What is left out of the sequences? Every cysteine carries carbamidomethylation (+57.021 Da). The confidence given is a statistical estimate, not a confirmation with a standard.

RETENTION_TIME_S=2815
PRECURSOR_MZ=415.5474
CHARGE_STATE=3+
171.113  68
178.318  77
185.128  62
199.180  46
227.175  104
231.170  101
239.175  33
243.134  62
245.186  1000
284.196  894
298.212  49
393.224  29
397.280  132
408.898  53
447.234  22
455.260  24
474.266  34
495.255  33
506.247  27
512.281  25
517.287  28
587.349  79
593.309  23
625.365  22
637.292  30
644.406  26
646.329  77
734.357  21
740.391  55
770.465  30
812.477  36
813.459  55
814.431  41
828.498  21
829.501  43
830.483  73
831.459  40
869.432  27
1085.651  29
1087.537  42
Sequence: KGPPDLDEAFR (very likely, 90%)
Error: +0.5 ppm | Intensity explained: 8% | Bond coverage: 5 of 10 | Measured neutral mass: 1243.620 Da
Peak annotations:
- 740.391: c7
- 1087.537: c10
- 495.255: b5
- 637.292: y5
- 393.224: y3
- 869.432: c8
- 506.247: z4
- 512.281: c5
- 625.365: c6
- 734.357: z6

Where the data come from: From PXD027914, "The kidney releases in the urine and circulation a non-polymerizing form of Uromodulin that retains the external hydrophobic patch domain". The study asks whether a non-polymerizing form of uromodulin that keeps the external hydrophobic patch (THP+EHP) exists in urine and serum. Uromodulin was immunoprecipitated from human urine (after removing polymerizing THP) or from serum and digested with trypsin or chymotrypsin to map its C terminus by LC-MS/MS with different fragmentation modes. Sample details: organism: Homo sapiens; method: Orbitrap Fusion Lumos, trypsin digest, EThcD. The peptides result from digestion with trypsin. Precursors were fragmented using EThcD.